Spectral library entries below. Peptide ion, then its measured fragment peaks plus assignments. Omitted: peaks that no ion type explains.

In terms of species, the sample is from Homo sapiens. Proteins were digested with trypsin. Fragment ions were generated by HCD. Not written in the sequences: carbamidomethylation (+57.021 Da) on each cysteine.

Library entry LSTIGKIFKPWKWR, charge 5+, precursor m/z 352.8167
[120.082, 7] = F immonium
[175.121, 8] = y1
[299.208, 5] = int(IGK)
[361.202, 23] = y2
[386.721, 44] = y5²⁺
[424.589, 8] = b11³⁺
[449.272, 54] = y10³⁺
[450.769, 7] = y6²⁺
[486.968, 62] = y11³⁺
[489.299, 23] = y3
[524.306, 31] = y7²⁺
[580.843, 68] = y8²⁺
[664.888, 7] = y10-NH3²⁺
[673.403, 100] = y10²⁺
[675.375, 8] = y4
[772.430, 95] = y5
[900.522, 10] = y6
[1047.598, 19] = y7
Estimated confidence: secure

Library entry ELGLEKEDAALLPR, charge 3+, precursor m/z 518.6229
[143.118, 14] = int(LG-CO)
[171.112, 11] = int(LG)
[175.119, 31] = y1
[215.139, 61] = a2
[225.123, 13] = b2-H2O
[240.134, 25] = int(EK-H2O)
[243.133, 8] = b2
[255.145, 37] = y2-NH3
[258.144, 8] = int(EK)
[272.171, 66] = y2
[300.156, 7] = b3
[373.171, 7] = int(KED)
[385.255, 73] = y3
[395.230, 8] = b4-H2O
[444.210, 8] = int(KEDA)
[498.340, 100] = y4
[502.213, 9] = int(EKED)
[506.792, 16] = y9²⁺
[524.270, 6] = b5-H2O
[562.308, 9] = y10-H2O²⁺
[569.377, 55] = y5
[571.315, 7] = y10²⁺
[640.413, 32] = y6
[647.358, 5] = y12-H2O²⁺
[656.365, 42] = y12²⁺
[755.440, 24] = y7
[781.409, 6] = b7-H2O
[866.474, 3] = y8-H2O
[884.482, 41] = y8
[896.433, 32] = b8-H2O
[967.466, 12] = b9-H2O
[1012.575, 10] = y9
[1038.509, 6] = b10-H2O
Estimated confidence: secure

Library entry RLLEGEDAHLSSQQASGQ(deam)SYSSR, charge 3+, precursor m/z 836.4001
[110.072, 44] = H immonium
[175.119, 5] = y1
[322.187, 2] = int(AHL)
[349.184, 7] = y3
[511.257, 100] = b9²⁺
[512.252, 7] = y4
[512.320, 6] = b4
[567.800, 33] = b10²⁺
[599.279, 12] = y5
[602.309, 10] = b11-H2O²⁺
[611.315, 33] = b11²⁺
[645.826, 16] = b12-H2O²⁺
[654.832, 10] = b12²⁺
[698.381, 5] = b6
[709.856, 17] = b13-H2O²⁺
[718.861, 17] = b13²⁺
[728.315, 2] = y6
[773.882, 5] = b14-H2O²⁺
[782.890, 31] = b14²⁺
[785.344, 19] = y7
[812.374, 5] = y15²⁺
[813.411, 44] = b7
[818.409, 22] = b15²⁺
[830.394, 24] = parent-H2O³⁺
[830.725, 52] = parent-NH3³⁺
[838.884, 2] = y16-H2O²⁺
[847.891, 14] = y16²⁺
[852.915, 6] = b16-H2O²⁺
[861.925, 5] = b16²⁺
[872.375, 45] = y8
[884.448, 67] = b8
[943.414, 51] = y9
[954.955, 6] = b18²⁺
[1021.508, 21] = b9
[1054.441, 6] = y10-NH3
[1071.472, 32] = y10
[1134.590, 9] = b10
[1182.507, 7] = y11-NH3
[1199.531, 17] = y11
[1268.546, 2] = y12-H2O
[1269.545, 4] = y12-NH3
[1286.564, 31] = y12
[1355.582, 5] = y13-H2O
[1356.568, 9] = y13-NH3
[1373.596, 61] = y13
[1486.680, 20] = y14
Estimated confidence: secure

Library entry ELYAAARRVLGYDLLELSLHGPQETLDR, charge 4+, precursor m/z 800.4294
[110.071, 43] = H immonium
[136.076, 5] = Y immonium
[175.119, 24] = y1
[195.087, 6] = int(HG)
[215.139, 7] = a2
[243.133, 4] = b2
[429.719, 5] = y7²⁺
[458.229, 5] = y8²⁺
[504.278, 10] = y4
[526.759, 41] = y9²⁺
[633.320, 8] = y5
[683.361, 7] = y12²⁺
[739.890, 36] = b13²⁺
[761.376, 5] = y6
[762.087, 11] = b20³⁺
[762.419, 18] = b20³⁺ 13C
[781.094, 16] = b21³⁺
[796.177, 28] = parent-NH3⁴⁺
[796.425, 32] = b14²⁺
[852.973, 13] = b15²⁺
[858.429, 41] = y7
[860.964, 6] = y15²⁺
[897.443, 4] = y8-H2O
[915.451, 100] = y8
[917.491, 39] = b16²⁺
[974.037, 10] = b17²⁺
[1008.550, 23] = b18-H2O²⁺
[1008.860, 6] = b27³⁺
[1017.554, 32] = b18²⁺
[1052.509, 21] = y9
[1065.087, 9] = b19-H2O²⁺
[1074.097, 53] = b19²⁺
[1142.629, 11] = b20²⁺
[1165.586, 5] = y10
[1171.133, 4] = b21²⁺
Estimated confidence: secure